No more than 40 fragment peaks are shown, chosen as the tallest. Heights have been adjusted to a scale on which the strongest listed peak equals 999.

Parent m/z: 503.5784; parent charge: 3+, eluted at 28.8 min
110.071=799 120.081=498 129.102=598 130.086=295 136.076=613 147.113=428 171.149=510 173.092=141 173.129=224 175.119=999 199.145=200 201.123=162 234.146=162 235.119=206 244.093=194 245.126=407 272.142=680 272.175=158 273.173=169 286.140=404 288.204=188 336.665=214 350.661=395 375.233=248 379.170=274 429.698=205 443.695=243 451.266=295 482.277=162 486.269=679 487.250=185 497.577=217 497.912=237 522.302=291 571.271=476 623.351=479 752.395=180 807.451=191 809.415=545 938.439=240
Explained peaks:
mz,ion
175.119,y1
288.204,y2
451.266,y3
522.302,y4
623.351,y5
752.395,y6
809.415,y7
571.271,b4
286.140,b4^2
350.661,b5^2
379.170,b6^2
443.695,b7^2
497.577,precursor-H2O^3
173.092,int TA
110.071,imm(H)
120.081,imm(F)
136.076,imm(Y)
497.912,precursor-H2O^3+i
Sequence: [+43.0058]-FRSHEGETAYIR (probable)
Calculated monoisotopic mass: 1507.7168 Da
Precursor error: -2.3 ppm
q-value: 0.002
Order taken from the database: F1-H4

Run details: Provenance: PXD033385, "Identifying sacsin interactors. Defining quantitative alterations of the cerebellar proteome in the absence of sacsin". Organisms in this study: Homo sapiens and Mus musculus. The sample: strain: C57BL/6; material: cerebellum; genotype: wild type; extract: whole tissue lysate (8 M urea); method: Orbitrap Exploris 480. The protease used was trypsin. The spectra were recorded with HCD fragmentation.